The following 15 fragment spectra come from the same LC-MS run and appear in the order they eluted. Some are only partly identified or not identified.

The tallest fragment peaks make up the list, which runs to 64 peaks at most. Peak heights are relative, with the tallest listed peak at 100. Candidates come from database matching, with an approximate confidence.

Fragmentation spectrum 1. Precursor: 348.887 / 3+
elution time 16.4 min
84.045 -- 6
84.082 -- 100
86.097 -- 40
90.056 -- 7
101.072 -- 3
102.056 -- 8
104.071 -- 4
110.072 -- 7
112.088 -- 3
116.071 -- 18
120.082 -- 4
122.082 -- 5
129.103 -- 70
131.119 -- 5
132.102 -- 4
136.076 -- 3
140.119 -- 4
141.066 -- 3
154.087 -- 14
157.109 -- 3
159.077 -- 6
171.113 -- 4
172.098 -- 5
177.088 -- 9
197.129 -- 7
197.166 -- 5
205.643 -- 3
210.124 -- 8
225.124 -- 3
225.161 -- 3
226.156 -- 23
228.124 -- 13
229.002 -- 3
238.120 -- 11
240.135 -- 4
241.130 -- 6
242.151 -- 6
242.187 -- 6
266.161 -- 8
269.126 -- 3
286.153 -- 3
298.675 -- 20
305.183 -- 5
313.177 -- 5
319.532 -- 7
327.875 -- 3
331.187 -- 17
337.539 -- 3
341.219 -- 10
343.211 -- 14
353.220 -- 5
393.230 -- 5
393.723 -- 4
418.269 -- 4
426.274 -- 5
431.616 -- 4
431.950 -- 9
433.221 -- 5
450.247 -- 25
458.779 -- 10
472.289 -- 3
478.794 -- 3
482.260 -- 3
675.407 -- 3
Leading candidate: KLQEKLKSA
Reliability: confident
Formula: C46H85N13O14
Theoretical neutral mass: 1043.6339 Da
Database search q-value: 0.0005
Stretches of unproven order: E4-K5
Ions assigned: 84.08 [imm(K-NH3)], 86.10 [imm(L/I)], 343.21 [precursor-NH3(3+)], 458.78 [y8(2+)], 177.09 [y2], 102.06 [imm(E)], 90.06 [y1], 159.08 [y2-H2O], 242.19 [b2], 84.05 [imm(E-H2O)], 393.23 [y7-H2O(2+)], 426.27 [b7-NH3(2+)], 305.18 [y3], 353.22 [b3-NH3], 393.72 [y7-NH3(2+)], 418.27 [y4], 101.07 [imm(Q)], 675.41 [y6], 225.16 [b2-NH3], 482.26 [b4-NH3]

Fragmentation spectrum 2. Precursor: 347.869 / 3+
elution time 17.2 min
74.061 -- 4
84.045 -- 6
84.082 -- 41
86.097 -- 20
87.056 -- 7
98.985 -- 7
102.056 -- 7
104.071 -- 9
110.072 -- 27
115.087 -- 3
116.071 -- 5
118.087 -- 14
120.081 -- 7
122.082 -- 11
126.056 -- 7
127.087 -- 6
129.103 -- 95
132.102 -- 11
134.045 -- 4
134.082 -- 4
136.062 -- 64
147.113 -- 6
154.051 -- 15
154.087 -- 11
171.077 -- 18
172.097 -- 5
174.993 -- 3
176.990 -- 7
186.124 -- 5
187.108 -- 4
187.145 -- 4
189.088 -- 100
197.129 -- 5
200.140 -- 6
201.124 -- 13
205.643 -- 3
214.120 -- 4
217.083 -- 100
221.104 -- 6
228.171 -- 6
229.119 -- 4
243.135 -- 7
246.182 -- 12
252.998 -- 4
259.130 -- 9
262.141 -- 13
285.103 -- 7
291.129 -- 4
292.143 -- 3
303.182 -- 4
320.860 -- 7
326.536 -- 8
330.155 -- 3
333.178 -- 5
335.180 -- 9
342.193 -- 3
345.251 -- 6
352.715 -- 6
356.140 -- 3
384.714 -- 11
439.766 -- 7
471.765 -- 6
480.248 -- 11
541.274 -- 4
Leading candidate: HM(+15.99)AKNVVKV
Reliability: probable
Formula: C45H80N14O12S
Theoretical neutral mass: 1040.5801 Da
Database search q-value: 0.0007
Stretches of unproven order: H1-M2, K4-V6
Ions assigned: 84.08 [imm(K-NH3)], 110.07 [imm(H)], 118.09 [y1], 246.18 [y2], 326.54 [precursor-CH4SO(3+)], 285.10 [b2], 87.06 [imm(N)], 345.25 [y3], 228.17 [y2-H2O], 221.10 [b2-CH4SO], 291.13 [b5-NH3(2+)], 292.14 [b3-CH4SO], 356.14 [b3], 342.19 [precursor-NH3(3+)]

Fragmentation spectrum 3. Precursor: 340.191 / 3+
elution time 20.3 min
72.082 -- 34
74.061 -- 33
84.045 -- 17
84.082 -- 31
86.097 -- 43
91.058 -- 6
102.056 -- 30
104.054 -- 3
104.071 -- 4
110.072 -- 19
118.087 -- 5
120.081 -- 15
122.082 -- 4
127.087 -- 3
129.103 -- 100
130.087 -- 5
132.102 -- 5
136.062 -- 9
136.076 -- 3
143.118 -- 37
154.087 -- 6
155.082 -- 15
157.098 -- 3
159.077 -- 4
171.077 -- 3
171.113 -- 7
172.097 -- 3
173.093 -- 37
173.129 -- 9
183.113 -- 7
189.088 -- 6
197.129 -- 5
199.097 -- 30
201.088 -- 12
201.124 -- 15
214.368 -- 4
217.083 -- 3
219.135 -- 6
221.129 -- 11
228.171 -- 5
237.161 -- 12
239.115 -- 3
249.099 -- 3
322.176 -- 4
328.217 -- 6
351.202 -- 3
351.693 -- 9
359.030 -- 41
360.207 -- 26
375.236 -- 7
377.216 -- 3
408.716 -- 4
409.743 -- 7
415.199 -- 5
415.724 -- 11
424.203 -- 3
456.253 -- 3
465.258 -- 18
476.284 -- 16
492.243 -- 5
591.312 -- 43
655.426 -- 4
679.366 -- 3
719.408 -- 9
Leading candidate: AEVKDTTRV
Reliability: confident
Formula: C42H75N13O16
Theoretical neutral mass: 1017.5455 Da
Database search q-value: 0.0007
Stretches of unproven order: A1-E2, T7-R8
Ions assigned: 591.31 [y5], 173.09 [a2], 72.08 [imm(V)], 74.06 [imm(T)], 84.08 [imm(K-NH3)], 102.06 [imm(E)], 360.21 [y6(2+)], 465.26 [y8-H2O(2+)], 84.05 [imm(E-H2O)], 476.28 [y4], 201.09 [b2], 719.41 [y6], 351.69 [y6-NH3(2+)], 409.74 [y7(2+)], 375.24 [y3], 118.09 [y1], 351.20 [y6-H2O(2+)]

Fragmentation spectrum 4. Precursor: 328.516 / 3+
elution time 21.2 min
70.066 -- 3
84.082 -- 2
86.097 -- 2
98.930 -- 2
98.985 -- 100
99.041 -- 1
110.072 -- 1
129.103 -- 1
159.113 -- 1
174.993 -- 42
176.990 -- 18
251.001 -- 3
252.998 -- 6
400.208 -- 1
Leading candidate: ALHEATSRV
Reliability: possible
Ions assigned: 86.10 [imm(L/I)], 110.07 [imm(H)], 400.21 [y7(2+)]

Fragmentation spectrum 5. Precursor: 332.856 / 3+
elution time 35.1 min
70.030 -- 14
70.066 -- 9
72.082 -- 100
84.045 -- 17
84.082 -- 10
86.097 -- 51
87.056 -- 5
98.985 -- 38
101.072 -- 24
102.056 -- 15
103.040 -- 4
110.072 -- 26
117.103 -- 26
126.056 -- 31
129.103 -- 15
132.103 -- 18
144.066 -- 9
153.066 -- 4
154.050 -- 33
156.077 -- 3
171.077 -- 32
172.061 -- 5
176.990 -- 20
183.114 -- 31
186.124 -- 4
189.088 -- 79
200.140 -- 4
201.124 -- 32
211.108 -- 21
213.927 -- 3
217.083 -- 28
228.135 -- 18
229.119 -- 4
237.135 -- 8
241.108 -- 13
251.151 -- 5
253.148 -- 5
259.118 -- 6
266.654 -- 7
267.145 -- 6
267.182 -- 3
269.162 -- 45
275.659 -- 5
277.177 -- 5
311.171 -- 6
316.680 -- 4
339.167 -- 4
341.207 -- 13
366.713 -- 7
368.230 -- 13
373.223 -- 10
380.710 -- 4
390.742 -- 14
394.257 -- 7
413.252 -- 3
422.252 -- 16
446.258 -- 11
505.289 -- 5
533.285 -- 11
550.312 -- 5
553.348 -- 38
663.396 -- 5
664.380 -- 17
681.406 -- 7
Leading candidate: SEVQGKVHL
Reliability: confident
Formula: C43H73N13O14
Theoretical neutral mass: 995.5400 Da
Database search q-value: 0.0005
Stretches of unproven order: S1-E2, G5-K6
Ions assigned: 72.08 [imm(V)], 189.09 [a2], 86.10 [imm(L/I)], 269.16 [y2], 553.35 [y5], 201.12 [EV-CO internal], 217.08 [b2], 110.07 [imm(H)], 101.07 [imm(Q)], 211.11 [EV-H2O internal], 228.14 [VQ internal], 132.10 [y1], 664.38 [y6-NH3], 84.05 [imm(E-H2O)], 422.25 [GKVH internal], 102.06 [imm(E)], 390.74 [y7(2+)], 341.21 [y6(2+)], 368.23 [y3], 446.26 [y8-H2O(2+)], 84.08 [imm(K-NH3)], 237.14 [VH internal], 681.41 [y6], 251.15 [y2-H2O], 277.18 [y5(2+)], 229.12 [EV internal], 186.12 [GK internal], 200.14 [VQ-CO internal], 413.25 [VQGK internal]

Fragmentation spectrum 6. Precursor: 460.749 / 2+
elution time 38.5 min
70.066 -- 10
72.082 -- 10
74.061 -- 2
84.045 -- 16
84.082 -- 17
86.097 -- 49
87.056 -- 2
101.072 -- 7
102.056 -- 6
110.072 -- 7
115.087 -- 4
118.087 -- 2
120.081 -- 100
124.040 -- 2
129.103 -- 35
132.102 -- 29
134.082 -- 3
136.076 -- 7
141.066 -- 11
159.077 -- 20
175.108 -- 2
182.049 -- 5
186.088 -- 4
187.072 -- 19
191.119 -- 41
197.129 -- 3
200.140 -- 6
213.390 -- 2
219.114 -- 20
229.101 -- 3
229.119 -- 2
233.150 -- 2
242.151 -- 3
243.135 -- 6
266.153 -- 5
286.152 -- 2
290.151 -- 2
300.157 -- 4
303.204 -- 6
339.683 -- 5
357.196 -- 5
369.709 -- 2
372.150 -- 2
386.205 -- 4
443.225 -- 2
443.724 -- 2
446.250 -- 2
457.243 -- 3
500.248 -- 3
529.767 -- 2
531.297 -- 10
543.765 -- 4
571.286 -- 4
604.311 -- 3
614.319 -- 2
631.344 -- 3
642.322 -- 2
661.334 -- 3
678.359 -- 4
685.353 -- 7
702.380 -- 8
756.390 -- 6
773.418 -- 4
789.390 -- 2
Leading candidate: FAAKGEGQL
Reliability: confident
Formula: C41H65N11O13
Theoretical neutral mass: 919.4763 Da
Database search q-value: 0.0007
Stretches of unproven order: K4-E6
Ions assigned: 120.08 [imm(F)], 86.10 [imm(L/I)], 191.12 [a2], 132.10 [y1], 219.11 [b2], 159.08 [GE-CO internal], 187.07 [GE internal], 84.08 [imm(K-NH3)], 84.05 [imm(E-H2O)], 702.38 [y7], 101.07 [imm(Q)], 685.35 [y7-NH3], 102.06 [imm(E)], 200.14 [AK internal], 243.14 [y2-NH3], 756.39 [y8-NH3], 300.16 [y3-NH3], 186.09 [GQ internal], 773.42 [y8], 386.21 [AKGE internal], 242.15 [y2-H2O], 604.31 [b6], 661.33 [b7], 631.34 [y6], 290.15 [b3], 372.15 [GEGQ internal], 789.39 [b8], 614.32 [y6-NH3]

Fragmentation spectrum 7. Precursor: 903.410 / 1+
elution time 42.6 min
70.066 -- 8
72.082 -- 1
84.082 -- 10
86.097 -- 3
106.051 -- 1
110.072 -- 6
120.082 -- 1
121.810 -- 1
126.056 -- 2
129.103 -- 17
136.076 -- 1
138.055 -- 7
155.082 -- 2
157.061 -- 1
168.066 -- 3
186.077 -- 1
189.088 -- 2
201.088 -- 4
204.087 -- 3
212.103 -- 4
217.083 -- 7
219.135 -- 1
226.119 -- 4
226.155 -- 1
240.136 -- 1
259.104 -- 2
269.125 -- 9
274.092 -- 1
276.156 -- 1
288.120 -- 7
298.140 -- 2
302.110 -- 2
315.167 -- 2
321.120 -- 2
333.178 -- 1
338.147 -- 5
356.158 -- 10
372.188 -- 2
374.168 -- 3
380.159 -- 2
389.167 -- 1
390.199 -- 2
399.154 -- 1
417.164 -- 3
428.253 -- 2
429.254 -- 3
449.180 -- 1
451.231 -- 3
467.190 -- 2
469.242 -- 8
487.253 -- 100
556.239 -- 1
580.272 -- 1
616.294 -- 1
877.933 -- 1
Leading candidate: SEAEPGGGSL
Reliability: confident
Formula: C36H58N10O17
Theoretical neutral mass: 902.3981 Da
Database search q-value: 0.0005
Stretches of unproven order: S1-E2, S9-L10
Ions assigned: 487.25 [y6], 356.16 [PGGGS internal], 269.13 [PGGG internal], 70.07 [imm(P)], 469.24 [y6-H2O], 288.12 [b3], 217.08 [b2], 212.10 [PGG internal], 201.09 [EA internal], 417.16 [b4], 86.10 [imm(L/I)], 390.20 [y5], 155.08 [PG internal], 189.09 [a2], 259.10 [GGGS internal], 298.14 [AEP internal], 372.19 [y5-H2O], 315.17 [y4-H2O], 389.17 [a4], 616.29 [y7], 333.18 [y4], 219.14 [y2], 276.16 [y3]

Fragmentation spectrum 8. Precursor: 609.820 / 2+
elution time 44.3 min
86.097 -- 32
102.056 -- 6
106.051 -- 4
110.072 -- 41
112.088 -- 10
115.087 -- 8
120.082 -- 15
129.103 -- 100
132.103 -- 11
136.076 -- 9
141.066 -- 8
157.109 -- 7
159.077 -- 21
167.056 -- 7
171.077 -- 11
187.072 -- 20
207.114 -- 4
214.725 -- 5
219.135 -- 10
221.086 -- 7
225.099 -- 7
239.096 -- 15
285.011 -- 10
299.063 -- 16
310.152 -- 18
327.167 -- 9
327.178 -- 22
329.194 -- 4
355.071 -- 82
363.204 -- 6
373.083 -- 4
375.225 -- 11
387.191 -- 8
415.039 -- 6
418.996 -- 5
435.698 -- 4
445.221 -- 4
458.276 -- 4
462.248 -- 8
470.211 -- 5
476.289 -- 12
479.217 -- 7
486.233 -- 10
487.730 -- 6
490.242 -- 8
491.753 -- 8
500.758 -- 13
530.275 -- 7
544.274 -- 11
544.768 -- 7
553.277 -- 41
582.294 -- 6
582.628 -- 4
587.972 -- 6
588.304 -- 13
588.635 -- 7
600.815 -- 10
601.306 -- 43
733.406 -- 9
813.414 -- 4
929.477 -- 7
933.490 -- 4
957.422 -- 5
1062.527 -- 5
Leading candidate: GEEDTRLKASL
Reliability: likely
Ions assigned: 601.31 [precursor-NH3(2+)], 86.10 [imm(L/I)], 159.08 [a2], 187.07 [b2], 500.76 [b9(2+)], 544.27 [b10(2+)], 132.10 [y1], 112.09 [imm(R-NH3)], 219.14 [y2], 600.82 [precursor-H2O(2+)], 491.75 [b9-H2O(2+)], 929.48 [b8], 102.06 [imm(E)]

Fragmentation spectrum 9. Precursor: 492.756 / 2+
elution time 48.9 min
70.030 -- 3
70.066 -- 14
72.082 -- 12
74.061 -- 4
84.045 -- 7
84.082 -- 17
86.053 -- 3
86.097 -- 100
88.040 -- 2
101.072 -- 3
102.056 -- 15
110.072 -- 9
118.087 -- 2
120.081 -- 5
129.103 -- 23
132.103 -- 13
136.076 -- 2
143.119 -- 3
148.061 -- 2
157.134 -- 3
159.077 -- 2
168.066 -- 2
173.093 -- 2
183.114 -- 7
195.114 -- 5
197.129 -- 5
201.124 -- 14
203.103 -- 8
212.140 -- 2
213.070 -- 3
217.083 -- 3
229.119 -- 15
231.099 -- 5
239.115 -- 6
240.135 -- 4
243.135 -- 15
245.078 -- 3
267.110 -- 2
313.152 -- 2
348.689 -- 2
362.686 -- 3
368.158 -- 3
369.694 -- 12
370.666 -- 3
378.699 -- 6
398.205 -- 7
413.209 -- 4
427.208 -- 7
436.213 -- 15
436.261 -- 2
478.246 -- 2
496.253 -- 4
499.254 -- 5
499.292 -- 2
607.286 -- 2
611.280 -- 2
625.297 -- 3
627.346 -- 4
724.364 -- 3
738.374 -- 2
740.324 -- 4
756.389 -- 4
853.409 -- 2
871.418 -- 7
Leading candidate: LDEKTHEL
Reliability: confident
Formula: C42H69N11O16
Theoretical neutral mass: 983.4924 Da
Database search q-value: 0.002
Stretches of unproven order: none
Ions assigned: 86.10 [imm(L/I)], 84.08 [imm(K-NH3)], 436.21 [y7(2+)], 229.12 [b2], 243.14 [y2-H2O], 102.06 [imm(E)], 201.12 [a2], 132.10 [y1], 369.69 [y6-H2O(2+)], 110.07 [imm(H)], 427.21 [b7(2+)], 398.21 [y3], 84.05 [imm(E-H2O)], 871.42 [y7], 378.70 [y6(2+)], 239.12 [TH internal], 499.25 [y4], 756.39 [y6], 627.35 [y5], 74.06 [imm(T)], 496.25 [EKTH internal], 362.69 [b6(2+)], 245.08 [DE internal], 368.16 [THE internal], 724.36 [b6], 217.08 [DE-CO internal], 267.11 [HE internal], 88.04 [imm(D)], 853.41 [b7], 738.37 [y6-H2O]

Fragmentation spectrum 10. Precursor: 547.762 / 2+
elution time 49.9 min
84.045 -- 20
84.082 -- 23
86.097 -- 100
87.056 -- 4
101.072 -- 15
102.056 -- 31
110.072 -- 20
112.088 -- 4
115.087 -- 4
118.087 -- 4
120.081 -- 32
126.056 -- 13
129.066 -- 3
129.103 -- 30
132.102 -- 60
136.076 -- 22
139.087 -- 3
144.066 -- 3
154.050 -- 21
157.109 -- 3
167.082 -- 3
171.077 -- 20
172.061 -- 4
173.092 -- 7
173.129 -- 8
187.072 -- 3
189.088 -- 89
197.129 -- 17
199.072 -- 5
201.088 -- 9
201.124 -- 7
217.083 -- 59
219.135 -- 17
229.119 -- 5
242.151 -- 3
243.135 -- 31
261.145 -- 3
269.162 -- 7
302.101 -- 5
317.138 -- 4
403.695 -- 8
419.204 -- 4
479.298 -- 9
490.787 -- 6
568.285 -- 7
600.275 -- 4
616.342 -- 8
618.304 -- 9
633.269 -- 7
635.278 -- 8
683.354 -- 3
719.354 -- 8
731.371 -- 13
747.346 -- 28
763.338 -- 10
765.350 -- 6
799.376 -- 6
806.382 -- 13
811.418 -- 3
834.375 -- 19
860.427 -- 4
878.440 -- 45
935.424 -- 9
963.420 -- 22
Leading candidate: SEFDRQAEI
Reliability: confident
Formula: C46H71N13O18
Theoretical neutral mass: 1093.5040 Da
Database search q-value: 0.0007
Stretches of unproven order: S1-E2
Ions assigned: 86.10 [imm(L/I)], 189.09 [a2], 132.10 [y1], 217.08 [b2], 878.44 [y7], 120.08 [imm(F)], 102.06 [imm(E)], 243.14 [y2-H2O], 963.42 [b8], 84.05 [imm(E-H2O)], 834.38 [b7], 101.07 [imm(Q)], 806.38 [a7], 731.37 [y6], 763.34 [b6], 201.09 [AE internal], 935.42 [a8], 616.34 [y5], 635.28 [b5], 173.09 [AE-CO internal], 199.07 [b2-H2O], 112.09 [imm(R-NH3)], 419.20 [FDR internal], 860.43 [y7-H2O], 261.15 [y2]

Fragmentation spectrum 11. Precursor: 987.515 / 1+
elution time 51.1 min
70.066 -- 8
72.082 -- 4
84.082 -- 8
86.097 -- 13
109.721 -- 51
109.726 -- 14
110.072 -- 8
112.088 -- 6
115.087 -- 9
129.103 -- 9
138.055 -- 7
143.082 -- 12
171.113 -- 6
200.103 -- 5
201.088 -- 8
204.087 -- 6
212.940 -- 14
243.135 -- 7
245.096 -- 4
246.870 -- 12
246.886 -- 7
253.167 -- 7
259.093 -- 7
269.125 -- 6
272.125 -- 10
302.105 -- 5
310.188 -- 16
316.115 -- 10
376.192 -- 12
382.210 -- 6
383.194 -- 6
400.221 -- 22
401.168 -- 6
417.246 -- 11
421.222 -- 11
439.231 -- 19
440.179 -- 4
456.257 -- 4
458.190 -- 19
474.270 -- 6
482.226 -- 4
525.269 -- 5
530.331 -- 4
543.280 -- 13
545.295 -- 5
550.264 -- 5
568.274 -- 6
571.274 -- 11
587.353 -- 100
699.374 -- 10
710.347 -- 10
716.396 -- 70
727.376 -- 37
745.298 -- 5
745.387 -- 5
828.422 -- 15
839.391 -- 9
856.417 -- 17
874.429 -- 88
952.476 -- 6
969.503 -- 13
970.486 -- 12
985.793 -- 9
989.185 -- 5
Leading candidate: AAEEGLREL
Reliability: confident
Formula: C41H70N12O16
Theoretical neutral mass: 986.5033 Da
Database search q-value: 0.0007
Stretches of unproven order: none
Ions assigned: 587.35 [y5], 716.40 [y6], 727.38 [b7], 458.19 [b5], 856.42 [b8], 828.42 [a8], 86.10 [imm(L/I)], 543.28 [a6], 969.50 [precursor-H2O], 970.49 [precursor-NH3], 143.08 [b2], 417.25 [y3], 571.27 [b6], 316.12 [EEG internal], 710.35 [b7-NH3], 699.37 [y6-NH3], 272.13 [b3], 839.39 [b8-NH3], 115.09 [a2], 201.09 [AE internal], 259.09 [EE internal], 243.14 [y2-H2O], 112.09 [imm(R-NH3)], 401.17 [b4], 171.11 [GL internal], 530.33 [y4], 456.26 [EGLR internal], 440.18 [b5-H2O]

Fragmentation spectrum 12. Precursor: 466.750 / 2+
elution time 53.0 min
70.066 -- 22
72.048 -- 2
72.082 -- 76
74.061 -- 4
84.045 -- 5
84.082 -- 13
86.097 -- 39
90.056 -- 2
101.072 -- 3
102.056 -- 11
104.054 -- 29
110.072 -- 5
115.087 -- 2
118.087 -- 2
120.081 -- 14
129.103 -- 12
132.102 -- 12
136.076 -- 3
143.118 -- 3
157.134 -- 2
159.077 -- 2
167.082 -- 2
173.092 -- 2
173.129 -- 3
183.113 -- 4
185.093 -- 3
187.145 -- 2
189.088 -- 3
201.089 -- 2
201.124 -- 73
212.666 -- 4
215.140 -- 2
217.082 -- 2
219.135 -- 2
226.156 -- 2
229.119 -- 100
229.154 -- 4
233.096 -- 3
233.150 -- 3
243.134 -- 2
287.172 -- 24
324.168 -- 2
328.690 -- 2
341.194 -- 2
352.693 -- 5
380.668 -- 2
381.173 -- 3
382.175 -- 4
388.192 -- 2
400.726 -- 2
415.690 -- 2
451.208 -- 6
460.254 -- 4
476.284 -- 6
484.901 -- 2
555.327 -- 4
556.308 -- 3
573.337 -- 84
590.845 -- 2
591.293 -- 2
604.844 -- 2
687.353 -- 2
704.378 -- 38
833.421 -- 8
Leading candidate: VEMPSRTL
Reliability: confident
Formula: C39H69N11O13S
Theoretical neutral mass: 931.4797 Da
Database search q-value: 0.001
Stretches of unproven order: S5-R6
Ions assigned: 229.12 [b2], 573.34 [y5], 72.08 [imm(V)], 201.12 [a2], 86.10 [imm(L/I)], 704.38 [y6], 104.05 [imm(M)], 287.17 [y5(2+)], 70.07 [imm(P)], 132.10 [y1], 102.06 [imm(E)], 833.42 [y7], 476.28 [y4], 84.05 [imm(E-H2O)], 352.69 [y6(2+)], 74.06 [imm(T)], 555.33 [y5-H2O], 233.15 [y2], 185.09 [PS internal], 556.31 [y5-NH3], 341.19 [PSR internal], 167.08 [PS-H2O internal], 215.14 [y2-H2O], 687.35 [y6-NH3]

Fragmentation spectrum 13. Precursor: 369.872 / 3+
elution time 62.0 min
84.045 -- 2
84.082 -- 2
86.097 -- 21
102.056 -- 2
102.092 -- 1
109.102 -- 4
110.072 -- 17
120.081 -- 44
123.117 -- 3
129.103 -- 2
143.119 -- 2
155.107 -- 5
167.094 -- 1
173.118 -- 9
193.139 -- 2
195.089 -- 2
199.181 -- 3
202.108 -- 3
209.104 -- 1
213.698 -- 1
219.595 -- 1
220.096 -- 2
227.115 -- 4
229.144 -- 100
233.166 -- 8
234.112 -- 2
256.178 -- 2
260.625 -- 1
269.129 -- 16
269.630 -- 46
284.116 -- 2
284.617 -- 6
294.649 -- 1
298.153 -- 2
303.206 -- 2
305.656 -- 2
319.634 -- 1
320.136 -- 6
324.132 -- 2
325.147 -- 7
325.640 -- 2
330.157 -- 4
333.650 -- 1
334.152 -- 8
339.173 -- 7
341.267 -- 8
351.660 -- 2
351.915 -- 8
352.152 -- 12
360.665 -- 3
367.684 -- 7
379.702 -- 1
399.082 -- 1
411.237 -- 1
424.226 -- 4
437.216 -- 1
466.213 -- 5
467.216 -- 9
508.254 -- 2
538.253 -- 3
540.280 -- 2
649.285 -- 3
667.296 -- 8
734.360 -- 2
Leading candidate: FLLGHEIAHA
Reliability: confident
Formula: C52H78N14O13
Theoretical neutral mass: 1106.5873 Da
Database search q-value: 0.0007
Stretches of unproven order: F1-L2, H9-A10
Ions assigned: 120.08 [imm(F)], 86.10 [imm(L/I)], 110.07 [imm(H)], 233.17 [a2], 339.17 [y6(2+)], 367.68 [y7(2+)], 424.23 [y8(2+)], 227.12 [y2], 102.06 [imm(E)], 298.15 [y3], 540.28 [y5], 84.05 [imm(E-H2O)], 734.36 [y7], 324.13 [GHE internal], 437.22 [LGHE internal], 411.24 [y4], 209.10 [y2-H2O]

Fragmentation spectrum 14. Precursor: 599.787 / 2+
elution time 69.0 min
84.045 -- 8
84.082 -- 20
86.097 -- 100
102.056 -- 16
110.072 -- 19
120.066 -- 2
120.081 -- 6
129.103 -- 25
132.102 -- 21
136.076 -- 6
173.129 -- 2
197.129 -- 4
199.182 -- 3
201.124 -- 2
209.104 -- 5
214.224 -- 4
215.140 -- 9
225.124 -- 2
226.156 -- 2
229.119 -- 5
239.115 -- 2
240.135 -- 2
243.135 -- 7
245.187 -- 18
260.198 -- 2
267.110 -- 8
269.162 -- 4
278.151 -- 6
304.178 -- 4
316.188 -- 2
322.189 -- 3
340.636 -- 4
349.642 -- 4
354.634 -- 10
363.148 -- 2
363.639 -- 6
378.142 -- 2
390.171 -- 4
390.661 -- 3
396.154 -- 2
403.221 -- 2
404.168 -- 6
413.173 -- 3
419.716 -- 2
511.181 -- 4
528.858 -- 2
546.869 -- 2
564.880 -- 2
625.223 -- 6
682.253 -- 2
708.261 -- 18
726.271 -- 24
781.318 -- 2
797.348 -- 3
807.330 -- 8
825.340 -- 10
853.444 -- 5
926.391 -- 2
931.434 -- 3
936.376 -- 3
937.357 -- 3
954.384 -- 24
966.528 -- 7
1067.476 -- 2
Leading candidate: HEEDNTVELL
Reliability: confident
Formula: C50H79N13O21
Theoretical neutral mass: 1197.5513 Da
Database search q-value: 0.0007
Stretches of unproven order: H1-E2
Ions assigned: 86.10 [imm(L/I)], 954.38 [b8], 726.27 [b6], 132.10 [y1], 110.07 [imm(H)], 245.19 [y2], 708.26 [b6-H2O], 102.06 [imm(E)], 825.34 [b7], 354.63 [b6-H2O(2+)], 215.14 [EL-CO internal], 84.05 [imm(E-H2O)], 267.11 [b2], 807.33 [b7-H2O], 243.14 [EL internal], 404.17 [b7-H2O(2+)], 625.22 [b5], 363.64 [b6(2+)], 229.12 [VE internal], 511.18 [b4], 937.36 [b8-NH3], 413.17 [b7(2+)], 936.38 [b8-H2O], 797.35 [a7], 926.39 [a8], 378.14 [b3-H2O], 1067.48 [b9], 201.12 [TV internal], 396.15 [b3], 239.12 [a2], 173.13 [TV-CO internal], 225.12 [EL-H2O internal]

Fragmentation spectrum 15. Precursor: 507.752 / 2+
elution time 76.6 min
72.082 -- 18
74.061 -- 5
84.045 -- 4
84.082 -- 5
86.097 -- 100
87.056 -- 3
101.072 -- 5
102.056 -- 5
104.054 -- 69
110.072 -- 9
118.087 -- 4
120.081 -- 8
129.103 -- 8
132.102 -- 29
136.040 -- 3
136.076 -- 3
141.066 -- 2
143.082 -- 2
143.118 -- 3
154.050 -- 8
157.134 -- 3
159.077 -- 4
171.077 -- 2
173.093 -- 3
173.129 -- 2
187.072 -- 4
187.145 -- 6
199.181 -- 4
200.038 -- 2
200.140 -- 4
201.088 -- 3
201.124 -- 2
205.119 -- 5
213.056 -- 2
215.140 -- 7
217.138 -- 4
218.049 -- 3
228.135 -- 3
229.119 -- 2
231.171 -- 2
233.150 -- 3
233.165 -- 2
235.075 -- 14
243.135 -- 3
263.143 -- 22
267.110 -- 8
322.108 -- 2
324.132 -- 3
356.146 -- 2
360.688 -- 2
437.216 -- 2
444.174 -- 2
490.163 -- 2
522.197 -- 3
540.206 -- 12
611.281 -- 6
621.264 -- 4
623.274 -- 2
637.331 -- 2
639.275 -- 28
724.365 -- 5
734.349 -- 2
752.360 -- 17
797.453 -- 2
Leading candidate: HEGTDVIML
Reliability: confident
Formula: C43H71N11O15S
Theoretical neutral mass: 1013.4852 Da
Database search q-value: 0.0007
Stretches of unproven order: H1-E2, T4-D5
Ions assigned: 86.10 [imm(L/I)], 104.05 [imm(M)], 132.10 [y1], 639.28 [b6], 263.14 [y2], 72.08 [imm(V)], 752.36 [b7], 540.21 [b5], 110.07 [imm(H)], 267.11 [b2], 611.28 [a6], 724.37 [a7], 74.06 [imm(T)], 102.06 [imm(E)], 84.05 [imm(E-H2O)], 187.07 [EG internal], 159.08 [GT internal], 621.26 [b6-H2O], 324.13 [b3], 522.20 [b5-H2O], 734.35 [b7-H2O], 141.07 [GT-H2O internal]

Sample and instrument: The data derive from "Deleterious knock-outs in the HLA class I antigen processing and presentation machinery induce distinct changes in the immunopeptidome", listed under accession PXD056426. The sample originates from Homo sapiens. No protease digestion was performed before the peptides were measured. Measured on Q Exactive HF (HCD).